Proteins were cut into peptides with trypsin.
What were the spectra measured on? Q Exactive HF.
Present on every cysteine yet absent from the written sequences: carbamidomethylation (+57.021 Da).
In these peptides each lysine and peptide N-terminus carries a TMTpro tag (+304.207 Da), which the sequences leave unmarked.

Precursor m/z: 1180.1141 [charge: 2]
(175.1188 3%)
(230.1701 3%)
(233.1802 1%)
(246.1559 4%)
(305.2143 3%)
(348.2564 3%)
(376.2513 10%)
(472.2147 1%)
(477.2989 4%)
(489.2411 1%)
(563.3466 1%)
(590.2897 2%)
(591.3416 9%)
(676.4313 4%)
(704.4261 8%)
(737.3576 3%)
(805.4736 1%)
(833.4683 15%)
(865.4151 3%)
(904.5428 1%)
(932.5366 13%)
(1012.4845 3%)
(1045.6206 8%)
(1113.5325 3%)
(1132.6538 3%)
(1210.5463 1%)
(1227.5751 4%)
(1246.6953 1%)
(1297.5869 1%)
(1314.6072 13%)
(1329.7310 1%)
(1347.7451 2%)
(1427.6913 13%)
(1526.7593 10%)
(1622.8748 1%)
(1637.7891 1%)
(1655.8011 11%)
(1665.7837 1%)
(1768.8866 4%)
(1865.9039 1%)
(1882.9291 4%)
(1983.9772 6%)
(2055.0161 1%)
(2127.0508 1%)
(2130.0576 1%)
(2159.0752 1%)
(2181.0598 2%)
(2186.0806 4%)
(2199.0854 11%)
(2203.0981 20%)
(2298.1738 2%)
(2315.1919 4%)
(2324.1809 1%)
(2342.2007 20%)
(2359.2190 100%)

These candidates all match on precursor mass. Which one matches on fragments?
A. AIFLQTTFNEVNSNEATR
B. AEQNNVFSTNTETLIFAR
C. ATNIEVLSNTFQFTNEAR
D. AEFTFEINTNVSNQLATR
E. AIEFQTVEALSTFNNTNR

C fits best.

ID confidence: 99%
Fragment assignments:
prec: 2359.2190
b5: 833.4683
y11: 1314.6072
y12: 1427.6913
b6: 932.5366
y14: 1655.8011
y13: 1526.7593
b1: 376.2513
b3: 591.3416
b4: 704.4261
b7: 1045.6206
y17: 1983.9772
b2: 477.2989
y10: 1227.5751
y2: 246.1559
a4: 676.4313
y15: 1768.8866
y16: 1882.9291
y8: 1012.4845
y9: 1113.5325
y1: 175.1188
y6: 737.3576
a1: 348.2564
tag ion: 305.2143
y7: 865.4151
b8: 1132.6538
y5: 590.2897
b10: 1347.7451
a5: 805.4736
b9: 1246.6953
b10-H2O: 1329.7310
y4: 489.2411
y14-H2O: 1637.7891
a6: 904.5428
a3: 563.3466
b12: 1622.8748
y16-NH3: 1865.9039
y10-NH3: 1210.5463
y4-NH3: 472.2147
y11-NH3: 1297.5869